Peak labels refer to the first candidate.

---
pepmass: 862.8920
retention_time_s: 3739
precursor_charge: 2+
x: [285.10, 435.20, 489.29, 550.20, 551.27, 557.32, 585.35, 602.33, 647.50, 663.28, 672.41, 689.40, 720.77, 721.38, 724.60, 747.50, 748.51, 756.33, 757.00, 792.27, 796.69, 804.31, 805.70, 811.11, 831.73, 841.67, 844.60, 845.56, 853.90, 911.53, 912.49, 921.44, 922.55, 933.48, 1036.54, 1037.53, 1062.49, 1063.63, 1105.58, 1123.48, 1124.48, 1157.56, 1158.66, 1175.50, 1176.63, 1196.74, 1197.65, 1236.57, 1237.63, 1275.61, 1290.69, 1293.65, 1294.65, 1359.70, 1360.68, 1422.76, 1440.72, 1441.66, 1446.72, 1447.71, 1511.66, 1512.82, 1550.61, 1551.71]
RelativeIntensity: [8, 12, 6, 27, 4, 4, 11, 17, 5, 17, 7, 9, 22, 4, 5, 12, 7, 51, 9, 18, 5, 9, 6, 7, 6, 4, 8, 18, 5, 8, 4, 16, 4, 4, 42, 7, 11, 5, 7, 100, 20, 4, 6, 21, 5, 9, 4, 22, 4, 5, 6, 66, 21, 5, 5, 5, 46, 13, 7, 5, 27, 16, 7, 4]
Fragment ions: 435.20 [y3], 550.20 [y4], 663.28 [y5], 792.27 [y6], 921.44 [y7], 1036.54 [y8], 1123.48 [y9], 1236.57 [y10], 1293.65 [y11], 647.50 [y11(2+)], 1440.72 [y12], 720.77 [y12(2+)], 1511.66 [y13], 756.33 [y13(2+)], 285.10 [b3], 489.29 [b5], 602.33 [b6], 689.40 [b7], 804.31 [b8], 933.48 [b9], 1062.49 [b10], 1175.50 [b11], 1290.69 [b12], 1550.61 [b14], 1105.58 [y9-H2O], 1275.61 [y11-H2O], 1422.76 [y12-H2O], 747.50 [y13-H2O(2+)], 585.35 [b6-NH3], 672.41 [b7-NH3], 1157.56 [b11-H2O], 1158.66 [b11-NH3], 853.90 [prec-H2O(2+)], 551.27 [y4 isotope], 922.55 [y7 isotope], 1037.53 [y8 isotope], 1063.63 [b10 isotope], 1124.48 [y9 isotope], 1176.63 [b11 isotope], 1237.63 [y10 isotope], 1294.65 [y11 isotope], 1441.66 [y12 isotope], 1512.82 [y13 isotope], 1551.71 [b14 isotope]
Proposed peptide: NVAFGLSDEEIDMER
Conf.: confident
Monoisotopic mass: 1723.7723 Da
Precursor mass error: -1.7 ppm
Bonds covered: 12 of 14
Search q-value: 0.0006
Measured neutral mass: 1723.769 Da
Order not fixed by the main ion series: N1-V2, M13-E14

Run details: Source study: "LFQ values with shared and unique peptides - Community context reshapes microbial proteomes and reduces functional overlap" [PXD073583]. Experimental condition: medium: YCFA medium. Protein cleavage by trypsin. For these spectra the fragmentation method was CID. MS2 resolution: low (0.5 m/z tolerance).